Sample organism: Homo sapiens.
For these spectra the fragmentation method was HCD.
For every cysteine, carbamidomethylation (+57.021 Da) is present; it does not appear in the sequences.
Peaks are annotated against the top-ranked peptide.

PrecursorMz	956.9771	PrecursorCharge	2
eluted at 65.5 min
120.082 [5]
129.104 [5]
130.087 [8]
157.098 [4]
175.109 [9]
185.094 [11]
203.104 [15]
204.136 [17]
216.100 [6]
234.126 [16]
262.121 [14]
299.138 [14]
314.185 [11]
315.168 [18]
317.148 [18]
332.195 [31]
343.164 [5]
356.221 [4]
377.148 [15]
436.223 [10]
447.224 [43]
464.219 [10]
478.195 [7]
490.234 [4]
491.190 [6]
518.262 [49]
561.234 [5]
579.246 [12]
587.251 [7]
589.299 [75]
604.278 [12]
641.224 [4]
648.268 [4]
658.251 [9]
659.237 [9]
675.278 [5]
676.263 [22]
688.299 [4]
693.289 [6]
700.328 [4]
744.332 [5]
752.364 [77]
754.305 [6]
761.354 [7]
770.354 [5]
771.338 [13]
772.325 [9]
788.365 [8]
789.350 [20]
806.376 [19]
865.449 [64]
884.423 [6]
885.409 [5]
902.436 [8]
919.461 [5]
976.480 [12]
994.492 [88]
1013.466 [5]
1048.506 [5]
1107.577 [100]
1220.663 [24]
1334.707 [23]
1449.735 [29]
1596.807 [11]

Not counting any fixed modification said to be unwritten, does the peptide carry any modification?
Nope.

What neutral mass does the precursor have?
That works out to 1911.940 Da: (m/z − 1.00728) × 2.

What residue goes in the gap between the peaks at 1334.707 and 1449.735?
That is a gap of 115.028, so it matches aspartate (D) (residue mass 115.027).

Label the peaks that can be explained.
imm. F: 120.082
y1-H2O: 129.104
y1-NH3: 130.087
a2: 175.109
b2-H2O: 185.094
b2: 203.104
y2: 204.136
internal TN: 216.100
internal NF-CO: 234.126
internal NF: 262.121
b3-H2O: 299.138
y3-H2O: 314.185
y3-NH3: 315.168
b3: 317.148
y3: 332.195
internal DNL: 343.164
internal LLE: 356.221
internal NFD: 377.148
a4: 436.223
y4: 447.224
b4: 464.219
internal TNFD: 478.195
internal FDNL: 490.234
internal NFDN: 491.190
y5: 518.262
b5-H2O: 561.234
b5: 579.246
y6: 589.299
b6-H2O: 675.278
b6-NH3: 676.263
b6: 693.289
y7: 752.364
b7-H2O: 788.365
b7-NH3: 789.350
b7: 806.376
y8: 865.449
b8-NH3: 902.436
b8: 919.461
y9-H2O: 976.480
y9: 994.492
b9: 1048.506
y10: 1107.577
y11: 1220.663
y12: 1334.707
y13: 1449.735
y14: 1596.807

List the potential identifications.
TTNFDNLLELYAADQGK (confidence 99%)

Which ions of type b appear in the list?
b2, b3, b4, b5, b6, b7, b8 and b9.

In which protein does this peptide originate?
Protein FAM118B (FAM118B, Q9BPY3), residues 161 to 177.